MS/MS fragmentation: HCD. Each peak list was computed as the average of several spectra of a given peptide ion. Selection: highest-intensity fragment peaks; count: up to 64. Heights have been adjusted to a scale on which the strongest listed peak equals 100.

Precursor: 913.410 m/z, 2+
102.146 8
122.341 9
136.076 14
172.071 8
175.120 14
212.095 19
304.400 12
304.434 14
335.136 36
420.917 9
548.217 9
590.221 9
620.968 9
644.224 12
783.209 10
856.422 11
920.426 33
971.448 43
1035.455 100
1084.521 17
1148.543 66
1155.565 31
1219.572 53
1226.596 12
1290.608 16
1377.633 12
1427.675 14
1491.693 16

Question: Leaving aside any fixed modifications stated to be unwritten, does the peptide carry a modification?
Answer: Yes, it carries deamidation on N9 and oxidation on M12.

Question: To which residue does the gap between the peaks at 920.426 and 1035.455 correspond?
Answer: The two peaks differ by 115.029; this matches asparagine (N) with deamidation, residue mass 115.027.

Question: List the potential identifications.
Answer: NGYNSAALN[Deamidated]GDM[Oxidation]NQALR
ID confidence: 0.98

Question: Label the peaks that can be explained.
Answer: y9 1035.455; y10 1148.543; y11 1219.572; y9-CH4SO 971.448; b3 335.136; y8 920.426; y11-CH4SO 1155.565; y14 1491.693; y12 1290.608; Imm-Y 136.076; y14-CH4SO 1427.675; y1 175.120; y13 1377.633; y8-CH4SO 856.422; b6-NH3 590.221; b2 172.071

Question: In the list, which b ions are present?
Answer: b2 and b3.

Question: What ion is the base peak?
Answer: At m/z 1035.455 the ion is y9, which denotes the last 9 residues (NGDMNQALR), charge 1+.

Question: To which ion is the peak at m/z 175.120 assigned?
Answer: m/z 175.120 represents y1, namely the last residue (R), charge 1+.

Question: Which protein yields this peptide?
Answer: ATP-dependent RNA helicase DeaD (deaD, P0A9P6), residues 268 to 284.